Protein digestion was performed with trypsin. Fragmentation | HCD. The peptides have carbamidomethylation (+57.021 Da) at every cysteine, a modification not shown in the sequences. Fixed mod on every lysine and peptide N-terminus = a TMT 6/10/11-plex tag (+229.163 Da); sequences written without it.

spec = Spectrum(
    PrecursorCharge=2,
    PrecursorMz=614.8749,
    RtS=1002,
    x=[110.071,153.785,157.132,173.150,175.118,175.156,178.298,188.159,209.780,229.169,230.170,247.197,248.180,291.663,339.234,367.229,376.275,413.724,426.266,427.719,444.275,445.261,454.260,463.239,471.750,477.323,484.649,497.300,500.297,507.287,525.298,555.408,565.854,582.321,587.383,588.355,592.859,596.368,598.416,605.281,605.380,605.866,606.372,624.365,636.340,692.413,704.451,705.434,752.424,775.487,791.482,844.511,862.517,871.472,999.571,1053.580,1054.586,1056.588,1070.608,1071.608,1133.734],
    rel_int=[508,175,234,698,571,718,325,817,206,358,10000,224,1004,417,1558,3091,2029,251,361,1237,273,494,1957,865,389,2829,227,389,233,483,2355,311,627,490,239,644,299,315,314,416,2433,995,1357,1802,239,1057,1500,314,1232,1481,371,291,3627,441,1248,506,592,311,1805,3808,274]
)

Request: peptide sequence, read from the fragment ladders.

Precursor neutral mass is 1227.735 Da (m/z 614.8749, charge state 2+).

y ladder (C-terminus first), start = water + proton (19.018):
y1 376.275: +357.257 = K(+229.16)
y2 477.323: +101.048 = T
y3 605.380: +128.057 = Q
y4 704.451: +99.071 = V
y5 775.487: +71.036 = A
y6 862.517: +87.030 = S
Last y ion to whole peptide (MH+): 366.23 = H with the terminal +229.16

Take a proton (1.007) as the start and read the b series from the N-terminus:
b1 367.229: +366.222 = H with the terminal +229.16
b2 454.260: +87.031 = S
b3 525.298: +71.038 = A
b4 624.365: +99.067 = V
b5 752.424: +128.059 = Q
The whole peptide (MH+ - H2O) lies 458.31 above the last b ion, matching maybe K(+229.16) + T; order not shown

Result: HSAVQTK, 1227.734 Da (calculated).

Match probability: 0.99
Fragment matches: H immonium (110.07) | cleaved tag (230.17) | a(1) (339.23) | b(1) (367.23) | y(1) (376.28) | a(2) (426.27) | b(2) (454.26) | y(2) (477.32) | a(3) (497.30) | b(3)-H2O (507.29) | b(3) (525.30) | y(3)-NH3 (588.36) | a(4) (596.37) | y(3) (605.38) | precursor-H2O++ (605.87) | precursor-H2O++ isotope (606.37) | b(4) (624.37) | y(4) (704.45) | b(5) (752.42) | y(5) (775.49) | y(6)-H2O (844.51) | y(6) (862.52)